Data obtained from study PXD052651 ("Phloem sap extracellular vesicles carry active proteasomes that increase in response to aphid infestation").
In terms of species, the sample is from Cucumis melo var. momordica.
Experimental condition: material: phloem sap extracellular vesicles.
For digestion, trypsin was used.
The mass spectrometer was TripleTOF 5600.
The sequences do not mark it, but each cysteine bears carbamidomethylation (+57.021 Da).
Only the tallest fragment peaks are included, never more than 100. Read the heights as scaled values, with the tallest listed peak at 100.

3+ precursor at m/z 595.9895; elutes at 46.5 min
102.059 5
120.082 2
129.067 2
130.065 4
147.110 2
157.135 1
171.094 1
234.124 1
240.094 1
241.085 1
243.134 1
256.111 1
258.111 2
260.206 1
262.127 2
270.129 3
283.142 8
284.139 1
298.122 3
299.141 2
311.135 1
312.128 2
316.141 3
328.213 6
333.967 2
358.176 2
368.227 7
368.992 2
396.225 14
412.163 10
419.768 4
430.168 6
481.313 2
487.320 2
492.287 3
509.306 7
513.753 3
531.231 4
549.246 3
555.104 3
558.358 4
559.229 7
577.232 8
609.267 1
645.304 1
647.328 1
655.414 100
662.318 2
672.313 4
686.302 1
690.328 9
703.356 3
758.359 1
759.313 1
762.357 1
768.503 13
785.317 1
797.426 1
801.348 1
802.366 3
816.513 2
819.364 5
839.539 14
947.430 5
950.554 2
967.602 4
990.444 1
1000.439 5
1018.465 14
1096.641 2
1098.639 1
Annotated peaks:
mz,ion
120.082,immonium F
147.110,y1+
243.134,LE internal
258.111,EQ internal
283.142,PAN internal
298.122,b2-H2O+
328.213,y6++
396.225,LPAN internal
412.163,b3-H2O+
430.168,b3+
487.320,y4+
509.306,PANLI internal
549.246,a4+
558.358,y5+
559.229,b4-H2O+
577.232,b4+
655.414,y6+
672.313,b5-H2O+
690.328,b5+
768.503,y7+
801.348,b6-H2O+
819.364,b6+
839.539,y8+
947.430,b7+
950.554,y9-NH3+
967.602,y9+
1000.439,b8-H2O+
1018.465,b8+
1096.641,y10+
Best hit: EWNFLEQALPANLIK (prob. 99%)
Modifications: none
Error: +0.3 ppm
Bond coverage: 10 of 14
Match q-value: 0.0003
Observed mass: 1784.947 Da
Residues the ladder does not order: E1-N3, N12-I14